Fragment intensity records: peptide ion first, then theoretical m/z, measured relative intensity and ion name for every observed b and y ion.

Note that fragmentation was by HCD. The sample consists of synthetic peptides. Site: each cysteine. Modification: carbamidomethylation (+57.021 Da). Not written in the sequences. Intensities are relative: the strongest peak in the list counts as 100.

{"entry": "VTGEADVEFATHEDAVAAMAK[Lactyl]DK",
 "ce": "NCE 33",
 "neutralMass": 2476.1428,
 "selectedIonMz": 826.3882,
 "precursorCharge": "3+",
 "msms": [[201.123, 100, "b2+"], [147.113, 100, "y1+"], [806.408, 68, "y7+"], [462.256, 44, "y3+"], [533.293, 38, "y4+"], [1220.583, 38, "y11+"], [664.333, 32, "y5+"], [258.145, 31, "b3+"], [735.371, 31, "y6+"], [387.187, 30, "b4+"], [1045.989, 28, "y19++"], [903.422, 26, "y16++"], [573.251, 25, "b6+"]]}

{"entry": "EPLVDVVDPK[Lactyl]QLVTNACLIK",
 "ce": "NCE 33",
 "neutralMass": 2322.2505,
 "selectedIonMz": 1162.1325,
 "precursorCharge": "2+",
 "msms": [[653.350, 100, "b6+"], [227.103, 56, "b2+"], [340.187, 53, "b3+"], [554.282, 53, "b5+"], [260.197, 48, "y2+"], [147.113, 46, "y1+"], [867.446, 39, "b8+"], [373.281, 39, "y3+"], [439.255, 35, "b4+"], [752.419, 34, "b7+"], [860.462, 20, "b15++"]]}

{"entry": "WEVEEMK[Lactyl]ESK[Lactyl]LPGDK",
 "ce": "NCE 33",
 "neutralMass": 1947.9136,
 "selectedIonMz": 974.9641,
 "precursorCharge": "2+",
 "msms": [[416.214, 100, "y4+"], [316.129, 41, "b2+"], [529.298, 19, "y5+"], [945.489, 13, "y8+"], [816.446, 11, "y7+"], [1145.605, 10, "y9+"], [319.161, 9, "y3+"], [147.113, 9, "y1+"], [1276.645, 8, "y10+"], [1534.730, 7, "y12+"], [1405.688, 6, "y11+"], [1633.799, 5, "y13+"], [415.198, 5, "b3+"], [729.414, 5, "y6+"], [262.140, 4, "y2+"], [544.240, 3, "b4+"]]}

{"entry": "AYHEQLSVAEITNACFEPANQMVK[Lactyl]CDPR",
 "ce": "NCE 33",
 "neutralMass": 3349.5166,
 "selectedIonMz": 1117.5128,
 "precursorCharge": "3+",
 "msms": [[272.172, 100, "y2+"], [175.119, 19, "y1+"], [1128.532, 16, "b10+"], [742.352, 12, "b6+"], [999.489, 10, "b9+"], [928.452, 8, "b8+"], [629.268, 8, "b5+"], [1241.616, 6, "b11+"], [829.384, 6, "b7+"], [372.167, 5, "b3+"], [1456.707, 5, "b13+"], [764.376, 5, "b14++"], [423.711, 4, "y6++"], [501.209, 4, "b4+"], [621.312, 3, "b11++"], [1527.744, 3, "b14+"], [564.770, 2, "b10++"], [671.836, 2, "b12++"], [1425.665, 2, "y24++"], [500.248, 2, "b9++"]]}

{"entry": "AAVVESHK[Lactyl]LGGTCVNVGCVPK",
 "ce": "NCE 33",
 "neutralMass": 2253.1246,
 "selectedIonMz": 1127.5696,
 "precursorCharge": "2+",
 "msms": [[244.166, 100, "y2+"], [894.468, 65, "b8+"], [1007.552, 48, "b9+"], [242.150, 27, "b3+"], [147.113, 24, "y1+"], [694.352, 22, "b7+"], [876.441, 18, "b17++"], [1064.573, 12, "b10+"], [1751.875, 11, "b17+"], [611.825, 11, "b12++"], [1222.643, 10, "b12+"], [341.218, 10, "b4+"], [343.234, 9, "y3+"], [143.081, 6, "b2+"]]}

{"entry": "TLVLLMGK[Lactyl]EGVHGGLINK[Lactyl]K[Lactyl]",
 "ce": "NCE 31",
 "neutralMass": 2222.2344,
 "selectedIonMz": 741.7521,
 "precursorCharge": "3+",
 "msms": [[215.139, 100, "b2+"], [314.207, 46, "b3+"], [842.440, 36, "y14++"], [776.920, 29, "y13++"], [427.292, 21, "b4+"], [898.982, 20, "y15++"], [955.524, 12, "y16++"], [648.351, 9, "y11++"], [1295.695, 9, "y11+"], [748.409, 9, "y12++"], [110.071, 7, "y1++"], [540.376, 6, "b5+"], [1005.059, 5, "y17++"], [732.898, 2, "b14++"], [1552.833, 2, "y13+"], [533.293, 1, "y3+"], [1683.873, 1, "y14+"], [1166.653, 1, "y10+"], [671.416, 1, "b6+"], [210.129, 1, "y2++"], [928.554, 1, "b8+"], [1109.631, 1, "y9+"], [267.150, 1, "y3++"], [873.504, 1, "y7+"], [903.003, 1, "b17++"]]}

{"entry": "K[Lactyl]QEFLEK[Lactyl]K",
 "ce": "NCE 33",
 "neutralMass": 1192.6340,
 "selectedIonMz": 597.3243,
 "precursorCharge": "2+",
 "msms": [[865.467, 100, "y6+"], [347.229, 87, "y2+"], [329.182, 57, "b2+"], [147.113, 57, "y1+"], [736.424, 42, "y5+"], [458.225, 31, "b3+"], [476.271, 26, "y3+"], [993.525, 25, "y7+"], [589.356, 23, "y4+"], [605.293, 8, "b4+"]]}

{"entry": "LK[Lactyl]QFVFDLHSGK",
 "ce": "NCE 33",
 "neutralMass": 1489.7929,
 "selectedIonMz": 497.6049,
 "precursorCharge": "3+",
 "msms": [[803.405, 100, "y7+"], [314.207, 75, "b2+"], [442.266, 61, "b3+"], [656.336, 55, "y6+"], [291.166, 52, "y3+"], [428.225, 42, "y4+"], [589.334, 38, "b4+"], [541.309, 37, "y5+"], [902.473, 28, "y8+"], [1049.542, 19, "y9+"], [147.113, 17, "y1+"], [271.158, 16, "y5++"], [402.206, 13, "y7++"], [214.616, 11, "y4++"], [204.134, 8, "y2+"], [451.740, 6, "y8++"], [689.362, 5, "y11++"], [688.403, 5, "b5+"]]}

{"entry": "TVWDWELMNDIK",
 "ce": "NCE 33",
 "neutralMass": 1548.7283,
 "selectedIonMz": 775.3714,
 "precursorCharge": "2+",
 "msms": [[1048.513, 100, "y8+"], [1163.540, 96, "y9+"], [1349.620, 87, "y10+"], [733.391, 87, "y6+"], [862.434, 76, "y7+"], [620.307, 74, "y5+"], [201.123, 64, "b2+"], [489.267, 55, "y4+"], [260.197, 42, "y2+"], [147.113, 24, "y1+"], [375.224, 21, "y3+"], [502.230, 12, "b4+"], [387.203, 7, "b3+"], [817.352, 4, "b6+"], [688.309, 3, "b5+"], [930.436, 2, "b7+"], [1061.476, 1, "b8+"], [524.760, 1, "y8++"]]}